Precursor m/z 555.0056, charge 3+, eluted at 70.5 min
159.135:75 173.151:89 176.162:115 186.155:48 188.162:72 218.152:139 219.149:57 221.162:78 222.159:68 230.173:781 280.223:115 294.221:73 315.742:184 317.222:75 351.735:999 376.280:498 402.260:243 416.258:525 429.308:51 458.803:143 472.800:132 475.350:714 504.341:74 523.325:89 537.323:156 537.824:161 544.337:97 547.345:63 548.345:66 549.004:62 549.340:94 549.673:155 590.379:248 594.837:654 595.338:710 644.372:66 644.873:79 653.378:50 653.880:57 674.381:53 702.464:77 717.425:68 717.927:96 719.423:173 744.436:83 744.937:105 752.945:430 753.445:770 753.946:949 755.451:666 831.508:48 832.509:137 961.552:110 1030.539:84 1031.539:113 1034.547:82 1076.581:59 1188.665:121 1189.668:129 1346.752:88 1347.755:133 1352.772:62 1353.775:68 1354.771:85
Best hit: (tmt)-K(tmt)DELEDVK(tmt) [confident, 99%]
Modifications: a TMT 6/10/11-plex tag on the N-terminus, a TMT 6/10/11-plex tag on K1 and a TMT 6/10/11-plex tag on K8 | Theoretical neutral mass: 1661.9808 Da | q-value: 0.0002 | Protein: Probable butyrate:acetyl-CoA coenzyme A-transferase (Dhaf_2858, B8FXG2) | Residues: 48-55 | Organism: Desulfitobacterium hafniense | Residues the ladder does not order: none
Peaks accounted for: 230.173: intact tag, 294.221: b1++, 351.735: b2++, 376.280: y1, 416.258: b3++, 472.800: b4++, 475.350: y2, 537.323: b5++, 537.824: b5++ isotope, 549.004: precursor-H2O+++, 549.340: precursor-H2O+++ isotope, 549.673: precursor-H2O+++ 2nd isotope, 590.379: y3, 594.837: b6++, 595.338: b6++ isotope, 644.372: b7++, 644.873: b7++ isotope, 702.464: b2, 719.423: y4, 831.508: b3, 832.509: y5, 961.552: y6, 1076.581: y7, 1188.665: b6, 1189.668: b6 isotope

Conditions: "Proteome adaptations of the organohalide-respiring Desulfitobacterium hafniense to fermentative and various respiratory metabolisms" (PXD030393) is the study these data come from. Derived from Desulfitobacterium hafniense DCB-2. Desulfitobacterium hafniense strain DCB-2 was grown in six conditions (pyruvate fermentation and five respiratory combinations of electron donors: pyruvate, lactate, H2; and acceptors: fumarate, the organohalide 3-chloro-4-hydroxyphenylacetate) to identify proteins linked to each energy metabolism. Triplicate cultures (18 samples) were split over two TMT10plex sets with a pooled bridge channel, each set fractionated into 12 OFF-Gel fractions. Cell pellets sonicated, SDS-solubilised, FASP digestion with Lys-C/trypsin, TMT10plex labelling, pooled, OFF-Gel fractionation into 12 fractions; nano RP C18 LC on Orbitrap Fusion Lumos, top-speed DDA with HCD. Sample conditions: strain: DCB-2; material: cells; extract: OFF-Gel peptide fraction; fraction: 02. Proteolysis was carried out with trypsin. Note that the data were acquired on Orbitrap Fusion Lumos with HCD fragmentation.